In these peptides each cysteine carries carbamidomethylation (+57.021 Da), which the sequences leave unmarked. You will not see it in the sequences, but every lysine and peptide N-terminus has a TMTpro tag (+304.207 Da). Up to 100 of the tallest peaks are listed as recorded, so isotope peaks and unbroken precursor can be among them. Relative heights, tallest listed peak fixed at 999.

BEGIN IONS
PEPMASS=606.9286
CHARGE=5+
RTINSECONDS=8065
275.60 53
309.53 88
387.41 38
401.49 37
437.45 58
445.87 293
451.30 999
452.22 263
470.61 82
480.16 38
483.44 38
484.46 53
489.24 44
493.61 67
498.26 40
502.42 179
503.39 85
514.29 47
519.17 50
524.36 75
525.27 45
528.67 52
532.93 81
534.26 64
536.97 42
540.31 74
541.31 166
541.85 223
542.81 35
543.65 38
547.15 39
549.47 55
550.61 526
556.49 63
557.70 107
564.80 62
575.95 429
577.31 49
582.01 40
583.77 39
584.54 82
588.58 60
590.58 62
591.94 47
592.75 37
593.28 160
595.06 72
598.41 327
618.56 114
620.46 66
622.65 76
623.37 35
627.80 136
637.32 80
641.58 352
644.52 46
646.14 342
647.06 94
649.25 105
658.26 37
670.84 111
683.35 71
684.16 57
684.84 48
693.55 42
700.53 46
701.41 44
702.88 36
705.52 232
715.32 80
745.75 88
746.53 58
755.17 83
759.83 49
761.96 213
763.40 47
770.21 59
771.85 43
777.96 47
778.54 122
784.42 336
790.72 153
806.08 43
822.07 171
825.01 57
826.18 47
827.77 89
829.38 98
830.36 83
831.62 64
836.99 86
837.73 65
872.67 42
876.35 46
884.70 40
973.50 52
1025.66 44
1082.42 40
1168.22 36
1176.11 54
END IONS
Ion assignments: 451.30 = y1+ +K | 550.61 = y2+ +V | 778.54 = y4+ +DL | 575.95 = y8++ | 761.96 = y12++ | 618.56 = b3+ +AEI | 705.52 = b4+ +S | 755.17 = b11++ | 452.22 = y1+ M+1
Proposed peptide: AEISNAIDQYVTGTIGEGEDLVK (prob. 0.90)
Modifications: only the fixed ones
Molecular formula: C120[13C]14H218N28[15N]4O46
Bonds covered: 7 of 22
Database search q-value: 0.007
From protein: Bifunctional purine biosynthesis protein ATIC (Atic, Q9CWJ9)
Organism: Mus musculus
Neutral mass: 3029.607 Da

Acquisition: Taxon: Mus musculus. Experimental condition: material: retina; mixed conditions: nine mouse strains at 4, 12 and 18 months, both sexes, plus pooled carrier channel. Digestion: trypsin. The peptide ions were fragmented by CID; the mass spectrometer was Orbitrap Eclipse. Fragment m/z values are accurate only to about 0.5.